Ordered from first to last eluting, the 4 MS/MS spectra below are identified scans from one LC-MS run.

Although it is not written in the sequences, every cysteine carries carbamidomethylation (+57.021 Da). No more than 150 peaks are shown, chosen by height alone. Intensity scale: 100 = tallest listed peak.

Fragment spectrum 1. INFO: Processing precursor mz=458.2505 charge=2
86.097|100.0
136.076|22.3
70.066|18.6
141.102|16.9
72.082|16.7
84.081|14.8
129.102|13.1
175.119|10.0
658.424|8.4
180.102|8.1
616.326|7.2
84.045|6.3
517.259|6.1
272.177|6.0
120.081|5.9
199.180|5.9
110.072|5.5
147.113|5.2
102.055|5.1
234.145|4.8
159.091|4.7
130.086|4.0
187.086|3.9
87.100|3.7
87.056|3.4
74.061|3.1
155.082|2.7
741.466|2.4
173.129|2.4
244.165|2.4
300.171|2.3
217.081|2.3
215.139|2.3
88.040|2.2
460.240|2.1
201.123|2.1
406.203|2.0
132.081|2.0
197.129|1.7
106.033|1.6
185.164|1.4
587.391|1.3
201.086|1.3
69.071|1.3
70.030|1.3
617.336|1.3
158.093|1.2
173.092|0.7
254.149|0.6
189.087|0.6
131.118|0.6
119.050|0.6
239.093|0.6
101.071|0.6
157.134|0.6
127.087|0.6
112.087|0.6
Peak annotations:
147.113,y1 +K
234.145,y2 +S
460.240,y4 +PE
517.259,y5 +G
616.326,y6 +V
300.171,b2 +LW
129.102,y1-18
130.086,y1-17
272.177,a2
127.087,internal-GP-28
155.082,internal-GP
189.087,internal-ES-28
217.081,internal-ES
254.149,internal-VGP
70.066,immonium P
72.082,immonium V
84.045,immonium E-18
84.081,immonium K-17
86.097,immonium L/I
102.055,immonium E
159.091,immonium W
87.100,immonium L/I isotope
Peptide call: LWVGPESK
Reliability: 99%
Chemical formula: C43H66N10O12 | Precursor mass error: +0.3 ppm | Bond coverage: 5 of 7 | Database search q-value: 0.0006

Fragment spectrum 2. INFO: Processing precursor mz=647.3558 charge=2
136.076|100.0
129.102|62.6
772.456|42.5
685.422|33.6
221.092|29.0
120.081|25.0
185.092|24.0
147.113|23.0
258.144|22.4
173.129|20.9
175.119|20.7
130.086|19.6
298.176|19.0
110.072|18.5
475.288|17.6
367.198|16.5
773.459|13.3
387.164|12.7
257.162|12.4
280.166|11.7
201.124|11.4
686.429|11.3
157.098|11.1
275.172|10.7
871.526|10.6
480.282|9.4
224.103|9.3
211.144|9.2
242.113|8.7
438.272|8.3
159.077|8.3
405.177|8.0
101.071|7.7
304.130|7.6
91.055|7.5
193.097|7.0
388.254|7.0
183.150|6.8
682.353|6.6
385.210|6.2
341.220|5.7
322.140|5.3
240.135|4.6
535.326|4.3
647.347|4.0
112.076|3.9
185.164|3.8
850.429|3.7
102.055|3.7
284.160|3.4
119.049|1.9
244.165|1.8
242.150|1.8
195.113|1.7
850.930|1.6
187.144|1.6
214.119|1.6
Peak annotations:
147.113,y1 +K
275.172,y2 +Q
388.254,y3 +I
475.288,y4 +S
685.422,y6 +PL
772.456,y7 +S
871.526,y8 +V
221.092,b2 +YG
322.140,b3 +T
129.102,y1-18
130.086,y1-17
257.162,y2-18
258.144,y2-17
304.130,b3-18
405.177,b4-18
193.097,a2
157.098,internal-SP-28
159.077,internal-GT
173.129,internal-TV-28
183.150,internal-PL-28
185.092,internal-SP
201.124,internal-TV
211.144,internal-PL
242.150,internal-IQ
280.166,internal-SPL-18
284.160,internal-VSP
298.176,internal-SPL
385.210,internal-TVSP
101.071,immonium Q
136.076,immonium Y
686.429,y6 isotope
773.459,y7 isotope
Peptide call: YGTTVSPLSIQK
Reliability: 99%
Chemical formula: C58H96N14O19 | Precursor mass error: -0.4 ppm | Bond coverage: 9 of 11 | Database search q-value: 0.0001

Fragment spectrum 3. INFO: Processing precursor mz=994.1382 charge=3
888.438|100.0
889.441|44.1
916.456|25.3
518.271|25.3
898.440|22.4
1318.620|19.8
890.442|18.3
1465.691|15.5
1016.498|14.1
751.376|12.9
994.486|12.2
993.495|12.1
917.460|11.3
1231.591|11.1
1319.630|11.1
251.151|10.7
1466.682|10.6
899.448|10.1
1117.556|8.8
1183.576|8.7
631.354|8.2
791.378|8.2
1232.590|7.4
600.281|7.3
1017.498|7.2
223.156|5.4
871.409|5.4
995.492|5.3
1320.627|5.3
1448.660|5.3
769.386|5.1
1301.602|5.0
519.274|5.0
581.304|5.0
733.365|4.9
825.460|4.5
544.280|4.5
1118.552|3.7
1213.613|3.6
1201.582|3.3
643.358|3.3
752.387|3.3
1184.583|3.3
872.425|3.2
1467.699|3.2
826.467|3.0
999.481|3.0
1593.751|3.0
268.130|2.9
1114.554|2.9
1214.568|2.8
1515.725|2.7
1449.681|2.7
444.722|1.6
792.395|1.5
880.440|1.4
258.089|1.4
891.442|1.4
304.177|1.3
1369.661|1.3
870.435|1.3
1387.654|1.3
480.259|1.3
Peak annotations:
518.271,y5
631.354,y6 +I
791.378,y7 +C
888.438,y8 +P
444.722,y8(2+)
1016.498,y9 +Q
1117.556,y10 +T
1231.591,y11 +N
1318.620,y12 +S
1465.691,y13 +F
1593.751,y14 +Q
251.151,b2 +HL
480.259,b5 +ASA
581.304,b6 +T
769.386,b8 +ST
916.456,b9 +F
1114.554,b11 +PT
1201.582,b12 +S
1387.654,b13 +W
1515.725,b14 +Q
870.435,y8-18
871.409,y8-17
999.481,y9-17
1214.568,y11-17
1301.602,y12-17
1448.660,y13-17
304.177,b3-18
751.376,b8-18
898.440,b9-18
1183.576,b12-18
1369.661,b13-18
223.156,a2
258.089,internal-PC
600.281,internal-PTSWQ
519.274,y5 isotope
889.441,y8 isotope
890.442,y8 2nd isotope
891.442,y8 3rd isotope
899.448,b9-18 isotope
917.460,b9 isotope
1017.498,y9 isotope
1118.552,y10 isotope
1184.583,b12-18 isotope
1232.590,y11 isotope
1319.630,y12 isotope
1320.627,y12 2nd isotope
1466.682,y13 isotope
Peptide call: HLASATSTFPTSWQFSNTQPCIGNTAR
Reliability: 99%
Chemical formula: C129H194N38O42S | Precursor mass error: -0.2 ppm | Bond coverage: 17 of 26 | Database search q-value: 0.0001

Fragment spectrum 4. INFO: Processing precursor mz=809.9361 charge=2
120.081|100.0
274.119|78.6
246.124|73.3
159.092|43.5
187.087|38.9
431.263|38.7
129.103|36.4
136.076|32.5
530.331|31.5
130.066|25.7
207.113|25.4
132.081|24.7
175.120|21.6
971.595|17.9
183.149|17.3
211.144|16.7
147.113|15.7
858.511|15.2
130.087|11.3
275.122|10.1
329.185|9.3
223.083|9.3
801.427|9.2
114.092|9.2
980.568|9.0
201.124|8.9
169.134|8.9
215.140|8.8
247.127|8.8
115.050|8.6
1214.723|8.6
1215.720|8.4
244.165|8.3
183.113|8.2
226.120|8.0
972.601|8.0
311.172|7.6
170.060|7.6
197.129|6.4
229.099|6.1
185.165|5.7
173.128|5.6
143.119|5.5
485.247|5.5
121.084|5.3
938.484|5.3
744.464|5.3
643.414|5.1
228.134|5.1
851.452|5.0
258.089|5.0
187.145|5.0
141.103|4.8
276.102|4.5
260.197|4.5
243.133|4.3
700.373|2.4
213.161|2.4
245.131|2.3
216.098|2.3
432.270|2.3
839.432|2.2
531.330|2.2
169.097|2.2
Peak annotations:
147.113,y1 +K
260.197,y2 +L
431.263,y4 +GN
530.331,y5 +V
643.414,y6 +I
744.464,y7 +T
858.511,y8 +N
971.595,y9 +I
1214.723,y12 +GSV
274.119,b2 +SW
129.103,y1-18
130.087,y1-17
246.124,a2
801.427,p-17(2+)
258.089,internal-MGS-18
276.102,internal-MGS
311.172,internal-INT-18
329.185,internal-INT
159.092,immonium W
247.127,a2 isotope
275.122,b2 isotope
432.270,y4 isotope
531.330,y5 isotope
972.601,y9 isotope
1215.720,y12 isotope
Peptide call: SWMGSVINTIVGNLK
Reliability: 98%
Chemical formula: C72H119N19O21S | Precursor mass error: +1.7 ppm | Bond coverage: 10 of 14 | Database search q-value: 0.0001

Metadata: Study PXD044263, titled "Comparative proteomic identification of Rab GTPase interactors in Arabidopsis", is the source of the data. Organism(s): Arabidopsis thaliana. Liquid-grown seedling roots treated with NAA; DTSSP crosslinking, microsome solubilisation in CHAPS, anti-GFP magnetic bead co-IP; short SDS-PAGE, in-gel trypsin digestion; C18 nanoLC 60 min gradient, Q Exactive HF, top-12 HCD. Recorded for this sample: strain: Col-0; material: roots; treatment: naphthyl acetic acid; dose: 5 µM; time: 3 days after treatment (17 days growth); medium: 0.3x Murashige and Skoog, 1% sucrose, liquid; extract: anti-GFP co-immunoprecipitation of crosslinked microsomes. Cleaved with trypsin.